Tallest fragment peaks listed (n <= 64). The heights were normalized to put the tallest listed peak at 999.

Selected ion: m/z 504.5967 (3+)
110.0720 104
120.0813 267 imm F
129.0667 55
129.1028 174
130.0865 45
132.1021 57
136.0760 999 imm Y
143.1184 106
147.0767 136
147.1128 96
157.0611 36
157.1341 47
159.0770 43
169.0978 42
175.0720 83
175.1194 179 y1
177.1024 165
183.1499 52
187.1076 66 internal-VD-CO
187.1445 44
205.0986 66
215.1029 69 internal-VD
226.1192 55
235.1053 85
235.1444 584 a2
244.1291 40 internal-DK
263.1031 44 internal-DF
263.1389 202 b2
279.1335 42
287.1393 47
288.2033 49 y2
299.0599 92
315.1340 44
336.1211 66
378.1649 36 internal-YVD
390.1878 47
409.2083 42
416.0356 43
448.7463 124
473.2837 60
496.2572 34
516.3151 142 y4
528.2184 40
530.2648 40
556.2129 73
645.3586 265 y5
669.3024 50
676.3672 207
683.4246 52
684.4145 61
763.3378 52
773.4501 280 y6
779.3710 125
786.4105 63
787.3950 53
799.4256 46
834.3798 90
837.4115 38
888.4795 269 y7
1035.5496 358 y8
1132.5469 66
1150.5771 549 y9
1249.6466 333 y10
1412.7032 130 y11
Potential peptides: {"VYVDFDKEEVIR": "99%"}
Molecular formula: C69H106N16O22
Share of listed intensity explained: 60%
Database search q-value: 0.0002
From protein: TipA protein (SMACR_08092, A0A8S8ZRK0)

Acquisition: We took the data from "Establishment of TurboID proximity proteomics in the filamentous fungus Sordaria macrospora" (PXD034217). The sample was obtained from Sordaria macrospora. Protein cleavage by trypsin. The data come from Q Exactive HF. These are deconvoluted peaks, so an ion of higher charge, the precursor included, can appear at its 1+ m/z.